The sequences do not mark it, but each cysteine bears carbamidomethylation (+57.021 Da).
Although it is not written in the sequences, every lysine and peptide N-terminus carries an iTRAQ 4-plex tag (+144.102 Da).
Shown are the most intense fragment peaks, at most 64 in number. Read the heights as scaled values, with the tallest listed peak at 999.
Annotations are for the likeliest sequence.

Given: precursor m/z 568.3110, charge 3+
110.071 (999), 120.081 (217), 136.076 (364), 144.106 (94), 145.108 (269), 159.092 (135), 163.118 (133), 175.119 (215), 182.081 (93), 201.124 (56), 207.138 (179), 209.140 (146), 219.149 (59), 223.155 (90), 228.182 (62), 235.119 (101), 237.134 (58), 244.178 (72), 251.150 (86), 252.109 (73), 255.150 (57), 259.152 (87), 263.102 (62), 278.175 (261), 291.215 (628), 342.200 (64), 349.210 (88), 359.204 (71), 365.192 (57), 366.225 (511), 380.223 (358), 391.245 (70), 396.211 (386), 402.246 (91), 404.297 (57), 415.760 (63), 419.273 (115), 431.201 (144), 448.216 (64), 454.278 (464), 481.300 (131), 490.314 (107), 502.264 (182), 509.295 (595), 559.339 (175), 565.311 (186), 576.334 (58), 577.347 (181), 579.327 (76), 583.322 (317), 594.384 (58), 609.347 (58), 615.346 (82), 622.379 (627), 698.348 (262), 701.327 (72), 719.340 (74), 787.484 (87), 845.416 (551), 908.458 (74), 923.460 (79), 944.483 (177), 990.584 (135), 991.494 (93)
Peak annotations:
- 291.215: y1 +K
- 454.278: y2 +Y
- 583.322: y3 +E
- 698.348: y4 +D
- 845.416: y5 +F
- 944.483: y6 +V
- 259.152: b1 +N
- 396.211: b2 +H
- 509.295: b3 +L
- 255.150: b3 2+
- 622.379: b4 +L
- 380.223: b5 2+ +H
- 565.311: y3-H2O
- 481.300: a3
- 594.384: a4
- 209.140: int(HV-CO)
- 223.155: int(HL-CO)
- 237.134: int(HV)
- 251.150: int(HL)
- 263.102: int(FD)
- 110.071: immonium H
- 120.081: immonium F
- 136.076: immonium Y
- 145.108: whole tag
Candidate peptides:
- NHLLHVFDEYK (firm, 99%)
Elemental formula: C74[13C]6H119N19[15N]2O20; Calculated mass: 1701.9082 Da; Mass error: +1.7 ppm; Intensity explained: 62%; Bond coverage: 10 of 10; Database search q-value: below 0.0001; Species: Mus musculus; Order taken from the database: none

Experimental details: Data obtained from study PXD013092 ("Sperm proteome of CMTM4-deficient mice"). Sample origin: Mus musculus. Sample details: material: sperm; itraq mix: Cmtm4 knockout and wild type. For digestion, trypsin was used. Which instrument? Q Exactive.